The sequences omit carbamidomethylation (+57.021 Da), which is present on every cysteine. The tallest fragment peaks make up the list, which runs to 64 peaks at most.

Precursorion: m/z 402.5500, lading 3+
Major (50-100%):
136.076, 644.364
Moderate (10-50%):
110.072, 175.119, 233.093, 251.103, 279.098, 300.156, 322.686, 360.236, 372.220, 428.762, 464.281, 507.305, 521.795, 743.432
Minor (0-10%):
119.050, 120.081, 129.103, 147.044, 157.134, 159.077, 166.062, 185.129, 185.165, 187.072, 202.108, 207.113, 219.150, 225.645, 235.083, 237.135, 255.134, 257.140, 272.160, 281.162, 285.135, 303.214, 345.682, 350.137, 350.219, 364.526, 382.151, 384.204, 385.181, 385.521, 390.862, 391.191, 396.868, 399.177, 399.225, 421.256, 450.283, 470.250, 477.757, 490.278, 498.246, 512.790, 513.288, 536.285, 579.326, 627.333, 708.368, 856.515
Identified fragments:
mz,ion
175.12,y1
303.21,y2
360.24,y3
507.31,y4
644.36,y5
322.69,y5^2
743.43,y6
372.22,y6^2
856.52,y7
428.76,y7^2
464.28,y8^2
521.80,y9^2
279.10,b2
350.14,b3
490.28,y4-NH3
627.33,y5-NH3
512.79,y9-H2O^2
251.10,a2
157.13,internal AL-CO
159.08,internal DA-CO
185.13,internal AL
187.07,internal DA
237.14,internal VH
257.14,internal HF-CO
285.14,internal HF
300.16,internal DAL
350.22,internal LVH
384.20,internal VHF
399.23,internal DALV
421.26,internal ALVH
470.25,internal HFGK
110.07,imm(H)
120.08,imm(F)
136.08,imm(Y)
513.29,y9-H2O^2 isotope
Plausible peptides:
  YDALVHFGKR, probability 90%
Elemental formula: C56H84N16O14; Calculated mass: 1204.6353 Da; Bond coverage: 9 of 9; Species: Homo sapiens; Precursor neutral mass: 1204.628 Da; Residues whose order the peaks leave open: none

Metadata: This one is from Homo sapiens. Fragmentation used: HCD.